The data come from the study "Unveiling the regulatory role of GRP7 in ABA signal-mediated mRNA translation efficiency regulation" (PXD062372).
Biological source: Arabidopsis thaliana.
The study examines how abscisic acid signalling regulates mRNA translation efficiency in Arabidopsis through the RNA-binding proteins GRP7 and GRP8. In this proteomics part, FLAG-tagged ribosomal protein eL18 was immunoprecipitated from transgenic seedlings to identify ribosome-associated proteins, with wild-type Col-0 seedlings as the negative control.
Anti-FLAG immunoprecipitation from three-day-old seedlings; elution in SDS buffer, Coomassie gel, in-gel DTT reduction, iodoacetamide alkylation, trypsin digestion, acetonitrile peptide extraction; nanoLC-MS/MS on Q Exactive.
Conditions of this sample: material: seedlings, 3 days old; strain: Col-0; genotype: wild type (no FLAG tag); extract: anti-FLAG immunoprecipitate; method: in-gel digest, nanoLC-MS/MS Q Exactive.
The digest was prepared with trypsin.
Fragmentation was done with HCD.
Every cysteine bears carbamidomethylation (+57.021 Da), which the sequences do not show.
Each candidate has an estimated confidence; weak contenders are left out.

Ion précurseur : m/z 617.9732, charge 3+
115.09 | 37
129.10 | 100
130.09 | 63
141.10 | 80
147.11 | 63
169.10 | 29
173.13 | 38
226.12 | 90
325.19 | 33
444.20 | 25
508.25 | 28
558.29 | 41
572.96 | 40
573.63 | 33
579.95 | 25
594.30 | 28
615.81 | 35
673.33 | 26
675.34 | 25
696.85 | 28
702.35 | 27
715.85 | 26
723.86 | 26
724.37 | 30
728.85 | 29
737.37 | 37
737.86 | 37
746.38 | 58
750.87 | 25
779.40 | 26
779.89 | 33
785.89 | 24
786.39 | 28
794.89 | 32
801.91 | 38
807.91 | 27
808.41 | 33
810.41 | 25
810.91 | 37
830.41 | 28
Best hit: no reliable match